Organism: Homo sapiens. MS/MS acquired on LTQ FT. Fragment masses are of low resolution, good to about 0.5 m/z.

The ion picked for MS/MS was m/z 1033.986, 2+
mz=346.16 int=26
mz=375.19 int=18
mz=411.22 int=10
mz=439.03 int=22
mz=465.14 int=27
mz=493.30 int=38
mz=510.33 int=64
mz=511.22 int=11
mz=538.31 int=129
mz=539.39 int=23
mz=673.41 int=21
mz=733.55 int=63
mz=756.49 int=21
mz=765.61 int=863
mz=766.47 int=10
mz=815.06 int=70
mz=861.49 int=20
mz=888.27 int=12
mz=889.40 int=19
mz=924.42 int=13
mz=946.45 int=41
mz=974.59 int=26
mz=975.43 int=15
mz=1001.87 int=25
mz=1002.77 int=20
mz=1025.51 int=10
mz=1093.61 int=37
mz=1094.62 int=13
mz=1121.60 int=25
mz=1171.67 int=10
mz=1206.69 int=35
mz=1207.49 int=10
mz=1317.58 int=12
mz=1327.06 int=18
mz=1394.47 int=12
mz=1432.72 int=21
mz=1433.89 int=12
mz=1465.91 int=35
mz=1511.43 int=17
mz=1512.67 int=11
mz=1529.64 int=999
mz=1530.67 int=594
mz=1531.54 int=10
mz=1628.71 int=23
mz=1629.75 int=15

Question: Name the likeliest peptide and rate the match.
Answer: YGAFVPPELFGSEFFM(ox)GR, probability 0.99

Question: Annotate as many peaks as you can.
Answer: [(510.33, "a5"), (538.31, "b5"), (539.39, "b5 isotope"), (673.41, "y5"), (756.49, "y13-H2O++"), (765.61, "y13++"), (815.06, "y14++"), (861.49, "b8"), (889.40, "y7"), (946.45, "y8"), (974.59, "b9"), (975.43, "b9 isotope"), (1121.60, "b10"), (1206.69, "y10"), (1432.72, "y12"), (1433.89, "y12 isotope"), (1529.64, "y13"), (1530.67, "y13 isotope"), (1628.71, "y14"), (1629.75, "y14 isotope")]